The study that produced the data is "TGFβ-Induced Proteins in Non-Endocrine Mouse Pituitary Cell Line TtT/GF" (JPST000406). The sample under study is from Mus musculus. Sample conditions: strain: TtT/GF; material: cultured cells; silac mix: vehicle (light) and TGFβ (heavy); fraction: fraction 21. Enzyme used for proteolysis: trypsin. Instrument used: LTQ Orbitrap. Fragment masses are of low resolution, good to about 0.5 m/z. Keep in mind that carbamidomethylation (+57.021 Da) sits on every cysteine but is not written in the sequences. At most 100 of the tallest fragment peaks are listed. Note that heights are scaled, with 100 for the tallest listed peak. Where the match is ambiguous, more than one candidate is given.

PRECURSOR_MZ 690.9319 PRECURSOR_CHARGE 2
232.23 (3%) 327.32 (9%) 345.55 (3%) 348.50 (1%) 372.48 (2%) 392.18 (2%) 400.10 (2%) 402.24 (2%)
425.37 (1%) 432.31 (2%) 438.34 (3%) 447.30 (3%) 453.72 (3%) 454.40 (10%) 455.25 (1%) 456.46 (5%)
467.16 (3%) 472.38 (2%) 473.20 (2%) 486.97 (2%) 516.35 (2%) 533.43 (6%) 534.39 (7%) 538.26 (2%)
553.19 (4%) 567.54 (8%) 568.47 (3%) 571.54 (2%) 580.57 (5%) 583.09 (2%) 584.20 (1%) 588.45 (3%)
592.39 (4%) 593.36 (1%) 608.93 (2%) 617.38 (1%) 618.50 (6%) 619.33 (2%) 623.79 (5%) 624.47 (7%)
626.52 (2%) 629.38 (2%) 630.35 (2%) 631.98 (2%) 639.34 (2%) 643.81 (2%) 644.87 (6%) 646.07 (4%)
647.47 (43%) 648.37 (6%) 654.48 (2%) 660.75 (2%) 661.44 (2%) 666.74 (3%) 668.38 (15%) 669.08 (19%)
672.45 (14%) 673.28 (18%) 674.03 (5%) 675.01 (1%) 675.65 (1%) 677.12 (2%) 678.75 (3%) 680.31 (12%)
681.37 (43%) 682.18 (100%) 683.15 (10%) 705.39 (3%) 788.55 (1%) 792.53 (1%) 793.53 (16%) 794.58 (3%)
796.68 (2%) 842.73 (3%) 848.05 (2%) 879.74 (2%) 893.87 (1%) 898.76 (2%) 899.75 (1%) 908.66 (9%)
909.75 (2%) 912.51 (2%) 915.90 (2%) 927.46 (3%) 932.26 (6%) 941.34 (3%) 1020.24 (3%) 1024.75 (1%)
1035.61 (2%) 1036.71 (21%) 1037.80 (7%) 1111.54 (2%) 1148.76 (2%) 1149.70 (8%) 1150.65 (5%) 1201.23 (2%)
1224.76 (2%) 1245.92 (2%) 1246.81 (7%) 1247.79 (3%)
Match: K(+6)PIQDLLLSSVR(+6) [99%]
Elemental formula: C49[13C]12H109N17O18; Theoretical neutral mass: 1379.8539 Da; Backbone bonds with an ion: 8 of 11; Species: Mus musculus; Neutral mass: 1379.849 Da; Order taken from the database: S9-R12
Marked peaks:
- b2, 232.23
- b3-H2O, 327.32
- y4, 454.40
- y4 iso1, 455.25
- b4-NH3, 456.46
- y5, 567.54
- y5 iso1, 568.47
- b5, 588.45
- y6, 680.31
- prec-H2O 2+, 682.18
- y7, 793.53
- y7 iso1, 794.58
- b7-H2O, 796.68
- y8, 908.66
- y9, 1036.71
- y9 iso1, 1037.80
- y10, 1149.70
- y10 iso1, 1150.65
- y11, 1246.81
- y11 iso1, 1247.79